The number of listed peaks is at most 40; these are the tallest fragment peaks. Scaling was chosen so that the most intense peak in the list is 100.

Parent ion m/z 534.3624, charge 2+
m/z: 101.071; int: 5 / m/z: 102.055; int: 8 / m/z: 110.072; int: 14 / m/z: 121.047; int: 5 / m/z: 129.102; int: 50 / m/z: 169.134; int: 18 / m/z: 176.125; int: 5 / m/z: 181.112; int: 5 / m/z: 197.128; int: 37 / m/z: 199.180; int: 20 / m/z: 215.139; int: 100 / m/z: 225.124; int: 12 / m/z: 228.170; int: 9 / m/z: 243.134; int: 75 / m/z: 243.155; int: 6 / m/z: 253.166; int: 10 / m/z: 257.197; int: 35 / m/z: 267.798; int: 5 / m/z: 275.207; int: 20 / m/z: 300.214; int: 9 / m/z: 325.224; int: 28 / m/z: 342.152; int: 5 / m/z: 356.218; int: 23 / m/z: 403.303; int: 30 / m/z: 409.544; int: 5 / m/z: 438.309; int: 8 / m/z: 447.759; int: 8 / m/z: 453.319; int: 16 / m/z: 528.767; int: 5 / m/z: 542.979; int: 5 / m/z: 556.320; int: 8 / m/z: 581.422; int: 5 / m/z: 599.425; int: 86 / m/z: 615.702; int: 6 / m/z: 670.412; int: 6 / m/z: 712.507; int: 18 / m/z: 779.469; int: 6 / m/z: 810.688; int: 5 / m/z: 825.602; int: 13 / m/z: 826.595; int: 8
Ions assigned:
275.207: y2+ +KK
403.303: y3+ +K
599.425: y5+ +PV
300.214: y5++
712.507: y6+ +I
243.134: b2+ +EL
356.218: b3+ +L
129.102: y1-H2O+
257.197: y2-H2O+
225.124: b2-H2O+
102.055: a1+
215.139: a2+
169.134: int. PV-CO
197.128: int. PV
228.170: int. VK
325.224: int. PVK
438.309: int. IPVK
453.319: int. PVKK
Possible peptides:
- ELLIPVKKK (confident)
Mods: none | Chemical formula: C51H94N12O12 | Theoretical neutral mass: 1066.7114 Da | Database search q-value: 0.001 | Source protein: Serine/threonine-protein kinase PDIK1L (PDIK1L, Q8N165) | Residues: 290-298 | Neutral mass: 1066.710 Da | Residues whose order the peaks leave open: E1-L2, P5-V6

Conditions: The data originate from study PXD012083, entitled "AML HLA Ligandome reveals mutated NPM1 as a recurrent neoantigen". The sample originates from Homo sapiens. Conditions of this sample: material: peripheral blood mononuclear cells; clinical group: acute myeloid leukemia; extract: HLA-bound peptides (immunoprecipitation). Take into account that no protease digestion was applied to these peptides. The fragmentation method was HCD.